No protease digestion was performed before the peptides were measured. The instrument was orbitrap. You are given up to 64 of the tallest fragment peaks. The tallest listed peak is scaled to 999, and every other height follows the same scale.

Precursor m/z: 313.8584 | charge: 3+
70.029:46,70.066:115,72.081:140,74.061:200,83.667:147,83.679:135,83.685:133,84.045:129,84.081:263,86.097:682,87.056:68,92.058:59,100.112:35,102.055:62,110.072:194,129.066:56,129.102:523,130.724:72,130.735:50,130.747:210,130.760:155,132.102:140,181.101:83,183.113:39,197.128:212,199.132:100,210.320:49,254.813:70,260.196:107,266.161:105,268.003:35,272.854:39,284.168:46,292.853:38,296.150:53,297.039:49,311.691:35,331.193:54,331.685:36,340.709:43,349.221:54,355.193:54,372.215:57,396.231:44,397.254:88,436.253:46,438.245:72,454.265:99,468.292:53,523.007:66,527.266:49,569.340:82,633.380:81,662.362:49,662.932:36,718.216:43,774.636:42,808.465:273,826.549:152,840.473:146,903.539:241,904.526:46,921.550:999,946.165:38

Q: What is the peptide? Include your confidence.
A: EIKTAHKL - 99%

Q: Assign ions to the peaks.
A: {"86.097": "L/I immonium", "808.465": "b7", "84.081": "K-NH3 immonium", "74.061": "T immonium", "110.072": "H immonium", "132.102": "y1", "84.045": "E-H2O immonium", "260.196": "y2", "199.132": "y3^2", "454.265": "b4-H2O", "397.254": "y3", "569.340": "y5", "438.245": "internal KTAH", "102.055": "a1", "349.221": "y6^2", "468.292": "y4", "662.362": "b6-H2O", "340.709": "y6-NH3^2", "331.685": "b6-H2O^2"}

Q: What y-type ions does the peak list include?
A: y1, y2, y3, y4, y5 and y6.

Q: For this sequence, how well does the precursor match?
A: Calculated m/z 313.8589 implies an error of -1.6 ppm.

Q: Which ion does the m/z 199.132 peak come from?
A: At m/z 199.132 the ion is y3^2, which denotes the last 3 residues (HKL), charge 2+.

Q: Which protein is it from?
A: DENN domain-containing protein 4C (DENND4C, Q5VZ89), residues 752 to 759.